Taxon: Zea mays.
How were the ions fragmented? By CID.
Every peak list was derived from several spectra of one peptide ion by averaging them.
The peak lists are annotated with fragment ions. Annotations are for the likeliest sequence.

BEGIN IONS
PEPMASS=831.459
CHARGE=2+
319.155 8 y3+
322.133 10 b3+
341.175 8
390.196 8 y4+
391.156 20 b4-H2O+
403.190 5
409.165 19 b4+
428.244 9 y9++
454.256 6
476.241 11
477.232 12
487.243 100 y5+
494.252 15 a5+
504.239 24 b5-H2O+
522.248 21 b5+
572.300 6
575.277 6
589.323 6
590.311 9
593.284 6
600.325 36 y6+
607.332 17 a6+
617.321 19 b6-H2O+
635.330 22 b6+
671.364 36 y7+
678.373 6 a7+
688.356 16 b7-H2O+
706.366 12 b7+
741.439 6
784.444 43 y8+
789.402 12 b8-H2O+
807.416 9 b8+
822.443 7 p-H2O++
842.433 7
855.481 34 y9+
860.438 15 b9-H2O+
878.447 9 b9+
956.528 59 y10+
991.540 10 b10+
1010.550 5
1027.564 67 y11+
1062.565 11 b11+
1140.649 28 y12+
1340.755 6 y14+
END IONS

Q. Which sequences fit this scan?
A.
1. TGYSLLATALALPADGK (confidence 99%)

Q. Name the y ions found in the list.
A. y3, y4, y5, y6, y7, y8, y9, y10, y11, y12 and y14.

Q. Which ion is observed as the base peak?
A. What appears at m/z 487.243 is y5+, namely the last 5 residues (PADGK), charge 1+.